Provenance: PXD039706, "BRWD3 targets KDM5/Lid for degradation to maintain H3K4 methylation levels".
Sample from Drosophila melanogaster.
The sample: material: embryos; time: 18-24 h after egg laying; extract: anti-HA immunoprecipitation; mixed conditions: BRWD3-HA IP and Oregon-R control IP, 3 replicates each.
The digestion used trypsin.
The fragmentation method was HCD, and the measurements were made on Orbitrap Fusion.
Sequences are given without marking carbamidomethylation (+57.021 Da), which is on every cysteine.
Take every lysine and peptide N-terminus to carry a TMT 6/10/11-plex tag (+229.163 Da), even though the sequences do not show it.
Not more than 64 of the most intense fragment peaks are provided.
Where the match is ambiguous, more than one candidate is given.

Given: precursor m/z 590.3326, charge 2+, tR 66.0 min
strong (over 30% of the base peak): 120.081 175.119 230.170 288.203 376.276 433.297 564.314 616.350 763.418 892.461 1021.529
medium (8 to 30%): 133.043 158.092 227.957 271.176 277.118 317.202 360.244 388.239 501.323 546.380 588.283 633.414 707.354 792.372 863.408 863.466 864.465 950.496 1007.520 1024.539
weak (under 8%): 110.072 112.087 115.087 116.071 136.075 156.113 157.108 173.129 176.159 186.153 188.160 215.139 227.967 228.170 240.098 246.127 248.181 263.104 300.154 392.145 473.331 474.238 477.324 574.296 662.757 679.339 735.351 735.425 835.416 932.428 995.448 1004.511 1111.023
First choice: SALDFELR [near certain, 99%]
Monoisotopic mass: 1178.6498 Da; Precursor error: +0.7 ppm; Cleavages seen: 7 of 7; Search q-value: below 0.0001; Observed mass: 1178.651 Da
Fragment annotation:
112.087  Imm-R-NH3
120.081  Imm-F
157.108  y1-H2O
158.092  y1-NH3
175.119  y1
230.170  tag ion
263.104  int(DF)
271.176  y2-NH3
277.118  int(FE)
288.203  y2
300.154  int(ALD)
317.202  b1
360.244  a2
388.239  b2
392.145  int(DFE)
473.331  a3
501.323  b3
564.314  y4
616.350  b4
679.339  y5
735.425  a5
763.418  b5
863.466  y7
864.465  a6
892.461  b6